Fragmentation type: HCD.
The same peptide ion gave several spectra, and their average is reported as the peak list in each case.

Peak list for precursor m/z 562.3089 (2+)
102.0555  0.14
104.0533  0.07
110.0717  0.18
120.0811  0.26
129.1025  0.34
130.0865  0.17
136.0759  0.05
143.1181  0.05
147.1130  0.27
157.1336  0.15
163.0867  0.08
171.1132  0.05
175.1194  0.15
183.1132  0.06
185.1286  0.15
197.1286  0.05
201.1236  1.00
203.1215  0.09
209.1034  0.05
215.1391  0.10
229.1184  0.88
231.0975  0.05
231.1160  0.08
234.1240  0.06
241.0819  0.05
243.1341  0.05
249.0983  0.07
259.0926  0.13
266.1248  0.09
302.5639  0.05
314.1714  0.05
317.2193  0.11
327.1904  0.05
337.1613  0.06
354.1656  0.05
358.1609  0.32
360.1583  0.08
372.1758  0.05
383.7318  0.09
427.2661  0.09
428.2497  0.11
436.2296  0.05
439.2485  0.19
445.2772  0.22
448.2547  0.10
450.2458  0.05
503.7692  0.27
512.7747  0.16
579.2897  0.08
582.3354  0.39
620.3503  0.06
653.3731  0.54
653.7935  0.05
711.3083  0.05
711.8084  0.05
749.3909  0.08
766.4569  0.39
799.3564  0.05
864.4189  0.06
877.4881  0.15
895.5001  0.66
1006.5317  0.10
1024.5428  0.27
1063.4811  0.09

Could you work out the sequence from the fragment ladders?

For the precursor at m/z 562.3089 in charge state 2+, the neutral mass is 1122.603 Da.

Reading from the C-terminal end, the y series starts at water plus a proton (19.018):
y1 147.1130: +128.0952 = K
y3 317.2193: +170.1063 = a gap that may be A + V, or G + L/I (this step gives no order)
y4 445.2772: +128.0579 = Q
y5 582.3354: +137.0582 = H
y6 653.3731: +71.0377 = A
y7 766.4569: +113.0838 = L/I
y8 895.5001: +129.0432 = E
y9 1024.5428: +129.0427 = E
Remaining mass between the last y ion and MH+: 99.07 = V

Reading the b ions from the N-terminus, with a proton (1.007) as the start:
b2 229.1184: +228.1111 = a gap that may be D + L/I, or E + V, or M + P (this step gives no order)
b3 358.1609: +129.0425 = E
b ion 864.4189: +506.2580 = an unassigned stretch
Last b ion to MH+ minus water: 241.18 = a gap that may be K + L/I (this step gives no order)

The complement of y 317.2193 lies 57.02 from b 864.4189: G
The complement of y 147.1130 lies 113.09 from b 864.4189: L/I

Assigned peptide VEELAHQGLK, theoretical mass 1122.603 Da. These steps cannot tell L from I.

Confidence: 99%
Annotation: y_1 = 147.1130, y_3 = 317.2193, y_4 = 445.2772, y_5 = 582.3354, y_6 = 653.3731, y_6 2+ = 327.1904, y_7 = 766.4569, y_7 2+ = 383.7318, y_8 = 895.5001, y_8 2+ = 448.2547, y_9 = 1024.5428, y_9 2+ = 512.7747, b_2 = 229.1184, b_3 = 358.1609, b_8 = 864.4189, y_1-H2O = 129.1025, y_1-NH3 = 130.0865, y_4-H2O = 427.2661, y_4-NH3 = 428.2497, y_8-H2O = 877.4881, y_8-H2O 2+ = 439.2485, y_9-H2O = 1006.5317, y_9-H2O 2+ = 503.7692, a_2 = 201.1236, int GL-CO = 143.1181, int LA-CO = 157.1336, int GL = 171.1132, int LA = 185.1286, int AH = 209.1034, int EL-CO = 215.1391, int EE-CO = 231.0975, int EE-H2O = 241.0819, int EL = 243.1341, int EE = 259.0926, int HQ = 266.1248, int ELA = 314.1714, int AHQ = 337.1613, int EEL-H2O = 354.1656, int EEL = 372.1758, int HQGL = 436.2296, int LAHQ = 450.2458, imm E = 102.0555, imm H = 110.0717